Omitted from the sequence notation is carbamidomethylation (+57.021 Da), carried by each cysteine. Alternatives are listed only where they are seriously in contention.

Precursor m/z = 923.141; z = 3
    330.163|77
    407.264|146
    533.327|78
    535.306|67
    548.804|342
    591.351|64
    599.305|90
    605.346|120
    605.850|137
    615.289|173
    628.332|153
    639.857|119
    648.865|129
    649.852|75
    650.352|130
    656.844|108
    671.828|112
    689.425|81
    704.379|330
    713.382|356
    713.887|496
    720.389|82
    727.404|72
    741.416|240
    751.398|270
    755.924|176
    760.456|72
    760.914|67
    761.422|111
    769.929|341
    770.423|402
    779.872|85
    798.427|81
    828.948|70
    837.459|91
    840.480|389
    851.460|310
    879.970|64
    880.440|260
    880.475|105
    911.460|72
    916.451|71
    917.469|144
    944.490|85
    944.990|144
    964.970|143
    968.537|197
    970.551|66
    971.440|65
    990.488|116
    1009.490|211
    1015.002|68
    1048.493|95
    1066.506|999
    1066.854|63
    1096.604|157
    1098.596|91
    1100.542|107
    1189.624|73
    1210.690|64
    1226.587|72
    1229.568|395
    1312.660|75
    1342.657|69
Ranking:
* IKEQELVQQISELYGEETNEFIK 0.99
PTMs: none | Formula: C123H195N29O43 | Explained intensity: 73% | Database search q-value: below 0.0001
Fragment matches:
ion	m/z
y3	407.264
b9(2+)	548.804
b10(2+)	605.346
b10(2+) M+1	605.850
y10(2+)	615.289
b5	628.332
b11-H2O(2+)	639.857
b11(2+)	648.865
y5	650.352
y11(2+)	671.828
b12-H2O(2+)	704.379
b12(2+)	713.382
b12(2+) M+1	713.887
b6	741.416
y6	751.398
b13-H2O(2+)	760.914
b13-NH3(2+)	761.422
b13(2+)	769.929
y13(2+)	779.872
b7	840.480
b14(2+)	851.460
b15(2+)	879.970
y7	880.440
b15(2+) M+1	880.475
precursor-NH3(3+)	917.469
b16(2+)	944.490
b16(2+) M+1	944.990
b8	968.537
y8	1009.490
y9-H2O	1048.493
y9	1066.506
b9	1096.604
y10	1229.568
y11	1342.657

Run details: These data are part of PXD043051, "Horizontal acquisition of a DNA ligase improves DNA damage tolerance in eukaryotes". Sample organism: Adineta vaga. Conditions of this sample: material: whole animal soluble protein extract. The proteins were cleaved with trypsin. Instrument = timsTOF Pro.